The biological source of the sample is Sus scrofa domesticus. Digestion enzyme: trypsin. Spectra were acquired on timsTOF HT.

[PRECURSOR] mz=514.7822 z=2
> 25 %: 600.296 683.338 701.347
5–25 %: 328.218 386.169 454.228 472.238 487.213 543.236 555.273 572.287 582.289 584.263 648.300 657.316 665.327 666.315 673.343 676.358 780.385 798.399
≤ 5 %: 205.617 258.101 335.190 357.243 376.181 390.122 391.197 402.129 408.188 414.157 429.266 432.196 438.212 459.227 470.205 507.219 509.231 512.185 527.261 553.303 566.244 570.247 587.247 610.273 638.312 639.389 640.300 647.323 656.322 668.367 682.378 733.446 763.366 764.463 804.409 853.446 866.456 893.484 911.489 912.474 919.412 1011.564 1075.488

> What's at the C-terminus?
Valine, symbol V.

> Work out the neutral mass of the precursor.
In daltons, 1027.550, from (m/z − 1.00728) × 2.

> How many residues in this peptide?
Length: 9 residues.

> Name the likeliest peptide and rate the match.
* TQEQLTPLV (prob. 0.98)

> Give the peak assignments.
y(3) 328.22, y(4) 429.27, b(4) 487.21, b(5) 600.30, b(6) 701.35, b(7) 798.40, b(8) 911.49, b(5)-H2O 582.29, b(6)-H2O 683.34, b(7)-H2O 780.39, b(8)-H2O 893.48, internal-EQLT 472.24

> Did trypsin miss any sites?
None were missed.

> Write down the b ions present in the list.
b4, b5, b6, b7 and b8.

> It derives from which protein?
Apolipoprotein A-II (APOA2, A0A4X1VK69), residues 68 to 76 (shared; other genes: 2).

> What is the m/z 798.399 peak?
m/z 798.399 corresponds to b(7), i.e. the first 7 residues (TQEQLTP), charge 1+.